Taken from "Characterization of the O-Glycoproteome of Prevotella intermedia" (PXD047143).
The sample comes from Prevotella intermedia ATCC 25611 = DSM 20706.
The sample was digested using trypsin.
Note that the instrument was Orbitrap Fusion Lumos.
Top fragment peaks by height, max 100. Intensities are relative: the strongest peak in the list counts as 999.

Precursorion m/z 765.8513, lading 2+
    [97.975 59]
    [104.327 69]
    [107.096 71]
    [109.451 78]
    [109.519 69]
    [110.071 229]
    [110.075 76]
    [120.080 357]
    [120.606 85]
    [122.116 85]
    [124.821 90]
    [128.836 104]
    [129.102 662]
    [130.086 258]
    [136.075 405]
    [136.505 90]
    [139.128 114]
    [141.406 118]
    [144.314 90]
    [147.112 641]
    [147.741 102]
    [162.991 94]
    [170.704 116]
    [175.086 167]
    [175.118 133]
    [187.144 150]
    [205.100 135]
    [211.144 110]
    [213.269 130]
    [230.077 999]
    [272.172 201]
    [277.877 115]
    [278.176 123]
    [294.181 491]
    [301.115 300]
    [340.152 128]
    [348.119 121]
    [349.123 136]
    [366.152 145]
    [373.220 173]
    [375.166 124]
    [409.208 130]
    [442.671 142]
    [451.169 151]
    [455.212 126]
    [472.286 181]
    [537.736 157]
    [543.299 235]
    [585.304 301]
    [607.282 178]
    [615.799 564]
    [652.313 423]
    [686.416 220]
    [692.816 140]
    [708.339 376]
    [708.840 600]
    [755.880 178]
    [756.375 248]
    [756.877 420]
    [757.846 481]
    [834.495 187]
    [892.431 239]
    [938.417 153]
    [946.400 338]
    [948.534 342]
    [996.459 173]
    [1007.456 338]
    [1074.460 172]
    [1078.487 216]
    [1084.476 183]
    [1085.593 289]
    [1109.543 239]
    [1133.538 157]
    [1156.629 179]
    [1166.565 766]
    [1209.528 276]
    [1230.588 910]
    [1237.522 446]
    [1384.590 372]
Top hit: DGGAPYNRDQYFK
Confidence in the match: 0.99
Mods: none
Molecular formula: C68H95N19O22
Calculated monoisotopic mass: 1529.6899 Da
Mass error: -1.2 ppm
Explained intensity: 47%
Assignments: 120.080 is imm F, 129.102 is y1-H2O, 130.086 is y1-NH3, 136.075 is imm Y, 147.112 is y1, 230.077 is b3, 294.181 is y2, 301.115 is b4, 375.166 is int(PYN), 537.736 is b10++, 585.304 is y4, 607.282 is y9-NH3++, 615.799 is y9++, 708.339 is y12++, 708.840 is y12++ isotope, 946.400 is b9, 1074.460 is b10, 1133.538 is y8, 1209.528 is a11, 1230.588 is y9, 1237.522 is b11, 1384.590 is b12
Another precursor seems to contribute: NNHGLM[Oxidation]INATGM[Oxidation]AR/2 at m/z 766.36, with 175.118 is y1, 366.152 is b3, 996.459 is y9, 1109.543 is y10, 1166.565 is y11